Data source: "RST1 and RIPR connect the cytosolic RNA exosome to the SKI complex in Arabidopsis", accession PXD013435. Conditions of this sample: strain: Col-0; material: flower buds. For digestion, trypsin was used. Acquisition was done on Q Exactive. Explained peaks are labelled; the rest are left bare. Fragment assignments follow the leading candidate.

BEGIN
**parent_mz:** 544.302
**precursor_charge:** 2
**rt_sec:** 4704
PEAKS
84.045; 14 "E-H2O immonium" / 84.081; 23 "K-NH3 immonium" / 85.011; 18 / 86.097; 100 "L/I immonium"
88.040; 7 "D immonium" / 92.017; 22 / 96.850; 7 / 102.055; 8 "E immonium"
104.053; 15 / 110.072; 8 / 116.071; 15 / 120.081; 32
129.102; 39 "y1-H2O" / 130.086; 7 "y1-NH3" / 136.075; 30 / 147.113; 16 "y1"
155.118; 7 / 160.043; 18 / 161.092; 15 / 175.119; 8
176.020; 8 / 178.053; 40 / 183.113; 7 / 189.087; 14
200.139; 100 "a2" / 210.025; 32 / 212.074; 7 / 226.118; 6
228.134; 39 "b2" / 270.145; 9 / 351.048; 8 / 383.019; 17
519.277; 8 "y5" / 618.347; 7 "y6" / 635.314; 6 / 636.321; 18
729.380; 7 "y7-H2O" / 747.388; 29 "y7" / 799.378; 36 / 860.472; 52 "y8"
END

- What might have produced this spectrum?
  NIIEVSDVAK
Match confidence: 99%

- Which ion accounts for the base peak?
  The peak at m/z 200.139 is assigned to a2, which represents the first 2 residues (NI), charge 1+, minus CO.